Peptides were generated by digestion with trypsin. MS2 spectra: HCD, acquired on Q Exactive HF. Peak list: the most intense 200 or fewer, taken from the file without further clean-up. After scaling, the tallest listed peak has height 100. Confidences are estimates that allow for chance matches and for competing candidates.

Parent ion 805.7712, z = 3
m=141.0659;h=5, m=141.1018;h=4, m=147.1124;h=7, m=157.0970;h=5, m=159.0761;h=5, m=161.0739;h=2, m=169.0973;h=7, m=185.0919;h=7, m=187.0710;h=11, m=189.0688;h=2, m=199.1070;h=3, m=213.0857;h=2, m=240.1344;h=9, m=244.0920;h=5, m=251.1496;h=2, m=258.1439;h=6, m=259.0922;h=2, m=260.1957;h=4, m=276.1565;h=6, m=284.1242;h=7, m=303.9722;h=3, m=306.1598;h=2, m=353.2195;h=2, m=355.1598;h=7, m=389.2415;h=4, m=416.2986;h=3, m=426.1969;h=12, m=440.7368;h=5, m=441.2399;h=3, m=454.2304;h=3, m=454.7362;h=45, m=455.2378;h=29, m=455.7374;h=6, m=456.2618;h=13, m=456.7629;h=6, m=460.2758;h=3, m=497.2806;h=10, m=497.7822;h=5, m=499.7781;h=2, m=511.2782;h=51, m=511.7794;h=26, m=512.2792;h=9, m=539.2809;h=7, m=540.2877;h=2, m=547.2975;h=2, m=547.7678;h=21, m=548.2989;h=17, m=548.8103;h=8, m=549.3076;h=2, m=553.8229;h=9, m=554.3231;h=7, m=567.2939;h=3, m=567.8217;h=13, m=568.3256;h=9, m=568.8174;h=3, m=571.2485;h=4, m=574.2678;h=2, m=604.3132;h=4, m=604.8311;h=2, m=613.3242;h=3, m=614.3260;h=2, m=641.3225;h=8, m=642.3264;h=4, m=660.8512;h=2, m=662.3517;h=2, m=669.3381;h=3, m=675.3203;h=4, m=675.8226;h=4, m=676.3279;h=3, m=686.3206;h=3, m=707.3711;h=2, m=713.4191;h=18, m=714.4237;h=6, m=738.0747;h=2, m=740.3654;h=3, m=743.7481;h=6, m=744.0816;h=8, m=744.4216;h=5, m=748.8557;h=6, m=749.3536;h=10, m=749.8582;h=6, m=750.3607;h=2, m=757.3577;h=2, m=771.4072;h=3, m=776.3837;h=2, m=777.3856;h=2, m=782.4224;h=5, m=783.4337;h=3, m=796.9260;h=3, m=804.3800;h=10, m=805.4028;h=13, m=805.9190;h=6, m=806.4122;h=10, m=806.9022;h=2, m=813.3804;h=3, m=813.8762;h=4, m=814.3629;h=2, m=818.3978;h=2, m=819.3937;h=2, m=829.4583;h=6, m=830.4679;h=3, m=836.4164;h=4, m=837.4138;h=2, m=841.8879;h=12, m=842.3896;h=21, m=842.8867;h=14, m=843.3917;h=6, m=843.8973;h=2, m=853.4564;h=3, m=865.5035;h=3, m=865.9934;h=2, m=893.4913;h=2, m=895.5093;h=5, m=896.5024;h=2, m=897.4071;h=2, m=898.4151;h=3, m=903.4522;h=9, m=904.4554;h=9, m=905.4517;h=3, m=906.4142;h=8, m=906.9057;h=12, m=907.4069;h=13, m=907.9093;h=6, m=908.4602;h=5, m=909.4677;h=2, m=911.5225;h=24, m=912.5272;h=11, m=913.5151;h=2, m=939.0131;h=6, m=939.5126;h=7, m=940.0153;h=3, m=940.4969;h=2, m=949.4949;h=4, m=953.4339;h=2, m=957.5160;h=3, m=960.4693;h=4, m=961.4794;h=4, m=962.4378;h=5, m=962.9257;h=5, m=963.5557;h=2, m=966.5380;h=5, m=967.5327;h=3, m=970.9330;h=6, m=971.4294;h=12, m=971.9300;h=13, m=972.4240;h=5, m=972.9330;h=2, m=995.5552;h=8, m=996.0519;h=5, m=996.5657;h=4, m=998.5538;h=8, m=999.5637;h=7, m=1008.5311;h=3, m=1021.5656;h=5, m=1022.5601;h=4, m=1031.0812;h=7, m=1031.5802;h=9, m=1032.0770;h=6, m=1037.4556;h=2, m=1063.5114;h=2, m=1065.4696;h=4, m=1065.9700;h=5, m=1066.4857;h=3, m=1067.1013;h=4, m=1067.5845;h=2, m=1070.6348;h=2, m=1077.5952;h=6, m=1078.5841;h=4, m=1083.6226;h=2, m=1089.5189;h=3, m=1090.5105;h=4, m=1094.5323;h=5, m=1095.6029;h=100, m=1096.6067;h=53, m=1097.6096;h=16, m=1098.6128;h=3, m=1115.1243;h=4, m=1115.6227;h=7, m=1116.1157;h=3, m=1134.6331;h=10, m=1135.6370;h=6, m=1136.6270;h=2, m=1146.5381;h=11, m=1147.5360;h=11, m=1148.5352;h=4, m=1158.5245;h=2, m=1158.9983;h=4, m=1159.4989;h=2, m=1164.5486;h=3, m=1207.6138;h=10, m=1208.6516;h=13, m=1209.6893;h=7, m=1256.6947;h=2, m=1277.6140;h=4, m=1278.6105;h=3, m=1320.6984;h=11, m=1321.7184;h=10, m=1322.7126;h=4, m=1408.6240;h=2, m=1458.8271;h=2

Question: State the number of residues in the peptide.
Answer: Residues: 23.

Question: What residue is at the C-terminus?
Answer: Lysine, symbol K.

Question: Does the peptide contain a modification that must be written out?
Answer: Yes, this peptide carries oxidation on M7.

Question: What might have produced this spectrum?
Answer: ADPAALM(ox)ASLHLLPSPTPNLEIK (confidence 99%)

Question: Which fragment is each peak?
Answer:
147.1124	y1
260.1957	y2
389.2415	y3
713.4191	y6
911.5225	y8
456.2618	y8++
998.5538	y9
499.7781	y9++
1095.6029	y10
548.2989	y10++
1458.8271	y13
865.5035	y16++
939.0131	y17++
995.5552	y18++
1031.0812	y19++
1115.1243	y21++
743.7481	y21+++
187.0710	b2
284.1242	b3
355.1598	b4
426.1969	b5
539.2809	b6
686.3206	b7
757.3577	b8
1094.5323	b11
547.7678	b11++
1207.6138	b12
604.3132	b12++
1320.6984	b13
660.8512	b13++
1077.5952	y10-H2O
1078.5841	y10-NH3
963.5557	y18-CH4SO++
1256.6947	b13-CH4SO
159.0761	a2
240.1344	internal PAA
353.2195	internal PAAL
454.2304	internal PNLE
456.7629	y8++ isotope
540.2877	b6 isotope
714.4237	y6 isotope
744.0816	y21+++ isotope
744.4216	y21+++ 2nd isotope
912.5272	y8 isotope
939.5126	y17++ isotope
940.0153	y17++ 2nd isotope
996.0519	y18++ isotope
999.5637	y9 isotope
1031.5802	y19++ isotope
1032.0770	y19++ 2nd isotope
1096.6067	y10 isotope
1097.6096	y10 2nd isotope
1098.6128	y10 3rd isotope
1115.6227	y21++ isotope
1116.1157	y21++ 2nd isotope
Another precursor seems to contribute: AFVHWYVGEGMEEGEFSEAREDMAALEK (4+, m/z 805.11): y2 276.1565, b4 455.2378, y4 460.2758, b5 641.3225, y6 662.3517, y7 777.3856, b6 804.3800, b7 903.4522, b8 960.4693, b9 1089.5189, b10 1146.5381